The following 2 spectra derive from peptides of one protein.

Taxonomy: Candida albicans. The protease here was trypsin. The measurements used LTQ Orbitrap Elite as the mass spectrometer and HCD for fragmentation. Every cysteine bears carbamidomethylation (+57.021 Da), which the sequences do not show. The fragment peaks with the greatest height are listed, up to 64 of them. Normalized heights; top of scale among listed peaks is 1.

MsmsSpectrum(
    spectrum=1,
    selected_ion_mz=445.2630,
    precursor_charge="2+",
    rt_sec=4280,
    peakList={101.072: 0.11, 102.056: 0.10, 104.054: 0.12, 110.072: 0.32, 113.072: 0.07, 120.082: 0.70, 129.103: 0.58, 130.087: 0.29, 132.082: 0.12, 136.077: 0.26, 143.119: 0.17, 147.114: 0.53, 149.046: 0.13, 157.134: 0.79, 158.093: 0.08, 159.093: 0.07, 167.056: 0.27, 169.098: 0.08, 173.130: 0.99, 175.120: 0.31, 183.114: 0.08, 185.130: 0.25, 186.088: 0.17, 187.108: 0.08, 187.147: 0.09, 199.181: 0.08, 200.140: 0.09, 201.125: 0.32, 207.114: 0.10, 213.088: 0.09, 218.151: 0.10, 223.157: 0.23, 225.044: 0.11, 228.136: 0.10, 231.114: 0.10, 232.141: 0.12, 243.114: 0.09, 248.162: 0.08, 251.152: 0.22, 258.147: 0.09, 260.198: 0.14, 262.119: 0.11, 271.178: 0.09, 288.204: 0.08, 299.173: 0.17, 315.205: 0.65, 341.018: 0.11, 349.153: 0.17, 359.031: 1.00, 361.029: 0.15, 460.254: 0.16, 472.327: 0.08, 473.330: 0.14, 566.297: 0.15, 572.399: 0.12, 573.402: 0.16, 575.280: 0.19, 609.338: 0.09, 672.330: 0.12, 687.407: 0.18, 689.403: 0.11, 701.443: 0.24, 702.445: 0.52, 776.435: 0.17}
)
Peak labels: 147.114 (y1 +K), 218.151 (y2 +A), 315.205 (y3 +P), 689.403 (y6 +FNI), 776.435 (y7 +S), 201.125 (b2 +IS), 129.103 (y1-H2O), 130.087 (y1-NH3), 200.140 (y2-H2O), 183.114 (b2-H2O), 173.130 (a2), 349.153 (internal-SFN), 120.082 (immonium F)
Assignment: ISFNIPAK
Confidence in the match: confident
Further peaks fit a co-eluting peptide: HISIDVPDVEGR, charge 3, m/z 446.24; its peaks: 175.120 (y1), 232.141 (y2), 251.152 (b2), 460.254 (y4), 566.297 (b5), 575.280 (y5), 672.330 (y6)

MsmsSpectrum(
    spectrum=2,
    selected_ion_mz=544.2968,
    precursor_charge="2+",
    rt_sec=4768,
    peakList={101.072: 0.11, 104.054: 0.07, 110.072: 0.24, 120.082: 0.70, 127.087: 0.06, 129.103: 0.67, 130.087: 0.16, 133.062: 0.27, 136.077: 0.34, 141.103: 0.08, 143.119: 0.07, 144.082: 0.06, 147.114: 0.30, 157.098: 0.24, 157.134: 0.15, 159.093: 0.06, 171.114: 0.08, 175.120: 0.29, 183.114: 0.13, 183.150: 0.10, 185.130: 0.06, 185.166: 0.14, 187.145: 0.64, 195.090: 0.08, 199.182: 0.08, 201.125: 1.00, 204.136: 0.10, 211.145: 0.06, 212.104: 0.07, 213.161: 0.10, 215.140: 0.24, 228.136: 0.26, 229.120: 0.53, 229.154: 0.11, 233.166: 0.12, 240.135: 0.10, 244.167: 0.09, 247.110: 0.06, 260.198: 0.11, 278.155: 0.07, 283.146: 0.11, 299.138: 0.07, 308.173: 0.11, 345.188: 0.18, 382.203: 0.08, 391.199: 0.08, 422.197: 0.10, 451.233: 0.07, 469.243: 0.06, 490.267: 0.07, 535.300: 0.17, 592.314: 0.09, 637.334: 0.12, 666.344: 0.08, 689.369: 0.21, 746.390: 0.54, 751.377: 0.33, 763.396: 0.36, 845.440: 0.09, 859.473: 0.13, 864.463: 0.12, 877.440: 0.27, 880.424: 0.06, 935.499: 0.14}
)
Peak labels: 147.114 (y1 +K), 278.155 (y2 +M), 592.314 (y6), 689.369 (y7 +P), 345.188 (y7²⁺), 746.390 (y8 +G), 859.473 (y9 +I), 229.120 (b2 +DL), 129.103 (y1-H2O), 130.087 (y1-NH3), 201.125 (a2), 212.104 (internal-GPG), 299.138 (internal-PGGS), 104.054 (immonium M)
Assignment: DLIGPGGSIMK
Confidence in the match: confident

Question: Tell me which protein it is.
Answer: K Homology domain-containing protein (CAALFM_C111860WA, A0A1D8PF90).

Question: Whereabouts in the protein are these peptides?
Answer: ISFNIPAK (184-191), DLIGPGGSIMK (896-906).

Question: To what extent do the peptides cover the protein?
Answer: 19 out of 1220 residues (2%).